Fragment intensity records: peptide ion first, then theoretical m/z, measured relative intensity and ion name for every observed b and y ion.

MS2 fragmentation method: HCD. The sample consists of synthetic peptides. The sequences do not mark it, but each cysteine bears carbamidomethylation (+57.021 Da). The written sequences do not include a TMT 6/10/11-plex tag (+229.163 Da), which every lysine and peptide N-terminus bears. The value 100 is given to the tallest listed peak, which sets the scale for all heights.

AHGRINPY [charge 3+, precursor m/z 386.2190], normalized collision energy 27
1. 219.6367;2 b2^2
2. 279.1339;9 y2
3. 301.2073;1 b1
4. 326.1980;7 b4^2
5. 382.7401;2 b5^2
6. 439.7615;100 b6^2
7. 488.2879;1 b7^2
8. 719.3835;2 y6

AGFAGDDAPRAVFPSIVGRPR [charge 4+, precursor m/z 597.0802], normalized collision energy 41
1. 120.0811;100 Imm-F
2. 175.1190;29 y1
3. 243.1508;7 y4^2
4. 272.1717;42 y2
5. 292.6850;20 y5^2
6. 301.2073;28 b1
7. 349.2270;9 y6^2
8. 358.2288;28 b2
9. 392.7430;2 y7^2
10. 441.2694;47 y8^2
11. 484.6246;7 y13^3
12. 485.2943;42 y4
13. 505.2972;60 b3
14. 508.3037;91 y14^3
15. 514.8036;22 y9^2
16. 546.6460;31 y15^3
17. 564.3378;6 y10^2
18. 576.3343;34 b4
19. 584.3627;48 y5
20. 594.3040;18 b10^2
21. 599.8564;24 y11^2
22. 603.9955;2 y17^3
23. 627.6745;4 y18^3
24. 629.8225;27 b11^2
25. 633.3558;16 b5
26. 676.6973;2 y19^3
27. 679.3568;53 b12^2
28. 695.7045;5 y20^3
29. 697.4468;11 y6
30. 726.4333;7 y13^2
31. 737.7339;2 b20^3
32. 748.3827;50 b6
33. 752.8909;56 b13^2
34. 761.9519;11 y14^2
35. 784.4788;13 y7
36. 801.4173;3 b14^2
37. 819.4653;7 y15^2
38. 844.9333;22 b15^2
39. 863.4097;73 b7
40. 881.5316;18 y8
41. 901.4753;3 b16^2
42. 905.4896;8 y17^2
43. 934.4468;13 b8
44. 941.0081;6 y18^2
45. 1028.6000;4 y9
46. 1043.0531;2 y20^2

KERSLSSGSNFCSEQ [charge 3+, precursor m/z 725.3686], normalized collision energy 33
1. 147.0764;76 y1
2. 276.1190;9 y2
3. 358.7390;2 b2^2
4. 363.1510;11 y3
5. 436.7896;2 b3^2
6. 523.1817;8 y4
7. 536.8476;2 b5^2
8. 580.3636;4 b6^2
9. 623.8796;3 b7^2
10. 652.3903;6 b8^2
11. 670.2501;1 y5
12. 695.9064;12 b9^2
13. 716.4707;1 b2
14. 752.9279;100 b10^2
15. 826.4620;61 b11^2
16. 906.4774;33 b12^2
17. 949.9933;24 b13^2
18. 1014.5146;40 b14^2

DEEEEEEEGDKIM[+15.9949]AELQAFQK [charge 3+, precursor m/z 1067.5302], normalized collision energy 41
1. 345.1971;80 b1
2. 376.2757;100 y1
3. 474.2397;47 b2
4. 504.3343;61 y2
5. 603.2823;54 b3
6. 651.4027;52 y3
7. 722.4398;50 y4
8. 732.3250;44 b4
9. 850.4984;24 y5
10. 861.3676;36 b5
11. 889.4044;34 b11^2
12. 945.9465;12 b12^2
13. 963.5825;19 y6
14. 990.4101;36 b6
15. 1092.6251;8 y7
16. 1119.4528;24 b7
17. 1163.6622;13 y8
18. 1248.4954;16 b8
19. 1305.5167;4 b9
20. 1420.5437;33 b10

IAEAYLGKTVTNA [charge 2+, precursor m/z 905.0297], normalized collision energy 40
1. 204.0979;3 y2
2. 305.1456;4 y3
3. 343.2543;96 b1
4. 414.2914;57 b2
5. 543.3340;100 b3
6. 614.3711;81 b4
7. 652.9026;31 b8^2
8. 703.4264;22 b9^2
9. 752.9606;8 b10^2
10. 777.4344;62 b5
11. 803.4844;4 b11^2
12. 860.5059;4 b12^2
13. 862.5195;11 y6
14. 890.5185;28 b6
15. 919.5410;22 y7
16. 947.5400;13 b7
17. 1032.6251;9 y8
18. 1195.6884;6 y9
19. 1266.7255;5 y10
20. 1304.7979;2 b8
21. 1395.7681;2 y11
22. 1466.8052;4 y12

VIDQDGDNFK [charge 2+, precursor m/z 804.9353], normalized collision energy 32
1. 329.2386;75 b1
2. 376.2757;34 y1
3. 442.3227;33 b2
4. 523.3442;17 y2
5. 557.3496;100 b3
6. 637.3871;67 y3
7. 685.4082;12 b4
8. 752.4140;5 y4
9. 800.4351;56 b5
10. 809.4355;61 y5
11. 857.4566;3 b6
12. 924.4624;16 y6
13. 972.4836;37 b7
14. 1052.5210;35 y7
15. 1086.5265;11 b8
16. 1167.5480;24 y8
17. 1233.5948;8 b9
18. 1280.6320;28 y9